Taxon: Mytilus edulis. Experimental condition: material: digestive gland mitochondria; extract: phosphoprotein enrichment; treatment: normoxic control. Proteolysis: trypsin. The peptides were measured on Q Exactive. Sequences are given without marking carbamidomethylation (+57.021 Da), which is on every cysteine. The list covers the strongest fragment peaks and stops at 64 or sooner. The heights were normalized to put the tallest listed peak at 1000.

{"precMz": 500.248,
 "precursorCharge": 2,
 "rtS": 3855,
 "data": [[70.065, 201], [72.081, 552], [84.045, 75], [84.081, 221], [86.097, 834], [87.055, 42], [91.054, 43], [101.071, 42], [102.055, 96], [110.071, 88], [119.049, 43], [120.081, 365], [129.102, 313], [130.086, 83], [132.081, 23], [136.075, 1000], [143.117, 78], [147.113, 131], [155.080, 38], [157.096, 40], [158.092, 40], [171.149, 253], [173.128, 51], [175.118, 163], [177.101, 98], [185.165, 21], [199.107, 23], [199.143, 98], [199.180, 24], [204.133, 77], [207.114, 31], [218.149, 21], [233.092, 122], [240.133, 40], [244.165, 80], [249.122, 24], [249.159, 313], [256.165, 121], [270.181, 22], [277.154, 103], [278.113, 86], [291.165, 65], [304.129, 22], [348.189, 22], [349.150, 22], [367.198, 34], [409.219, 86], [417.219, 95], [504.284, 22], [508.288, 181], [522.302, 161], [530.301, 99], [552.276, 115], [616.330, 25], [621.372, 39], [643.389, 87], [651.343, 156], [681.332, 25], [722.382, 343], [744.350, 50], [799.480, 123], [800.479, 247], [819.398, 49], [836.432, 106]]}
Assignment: YNAELSFR
How sure: very high
Theoretical neutral mass: 998.4821 Da
Matched intensity: 44%
Bond coverage: 6 of 7
Species: Mytilus edulis
Measured neutral mass: 998.481 Da
Stretches of unproven order: S6-F7
Fragment matches: y1 175.118; y3 409.219; y4 522.302; y5 651.343; y6 722.382; y7 836.432; b2 278.113; b3 349.150; y1-NH3 158.092; y7-NH3 819.398; E-H2O immonium 84.045; L/I immonium 86.097; N immonium 87.055; E immonium 102.055; F immonium 120.081; Y immonium 136.075
Probable co-eluting peptide: LYAVGGFSGK (2+, m/z 499.77): y1 147.113; y2 204.133; b2 277.154; y3 291.165; b3 348.189; b5 504.284; y6 552.276